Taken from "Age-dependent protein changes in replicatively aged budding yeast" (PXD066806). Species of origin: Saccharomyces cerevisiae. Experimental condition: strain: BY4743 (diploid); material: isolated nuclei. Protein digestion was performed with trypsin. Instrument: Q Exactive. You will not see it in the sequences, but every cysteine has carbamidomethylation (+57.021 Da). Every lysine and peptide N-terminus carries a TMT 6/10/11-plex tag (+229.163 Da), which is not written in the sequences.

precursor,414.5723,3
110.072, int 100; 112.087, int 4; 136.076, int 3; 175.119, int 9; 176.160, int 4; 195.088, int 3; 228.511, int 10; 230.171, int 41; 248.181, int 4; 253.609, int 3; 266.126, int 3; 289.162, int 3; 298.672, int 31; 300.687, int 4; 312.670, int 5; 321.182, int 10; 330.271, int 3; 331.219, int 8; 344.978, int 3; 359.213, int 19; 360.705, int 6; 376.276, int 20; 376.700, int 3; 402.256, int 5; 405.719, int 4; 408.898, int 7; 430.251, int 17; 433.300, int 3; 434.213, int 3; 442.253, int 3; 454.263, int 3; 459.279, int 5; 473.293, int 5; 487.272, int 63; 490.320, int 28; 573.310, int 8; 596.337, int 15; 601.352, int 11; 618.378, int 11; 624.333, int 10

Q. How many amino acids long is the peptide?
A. Peptide length = 7 residues.

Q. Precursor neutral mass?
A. First m/z − 1.00728, then × 3: 1240.695 Da.

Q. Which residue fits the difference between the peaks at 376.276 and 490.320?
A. Gap: 114.044 | Match: asparagine (N) | Residue mass: 114.043

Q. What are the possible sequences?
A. EAGHQNK (confident)

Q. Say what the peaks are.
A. 376.28: y1 | 490.32: y2 | 618.38: y3 | 442.25: y6^2 | 359.21: b1 | 430.25: b2 | 487.27: b3 | 624.33: b4 | 312.67: b4^2 | 376.70: b5^2 | 473.29: y2-17 | 601.35: y3-17 | 331.22: a1 | 402.26: a2 | 459.28: a3 | 596.34: a4 | 408.90: precursor-17^3 | 195.09: int(GH) | 266.13: int(HQ) | 110.07: imm H | 230.17: intact tag

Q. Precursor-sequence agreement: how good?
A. We calculate m/z 414.5716, so the error is +1.7 ppm.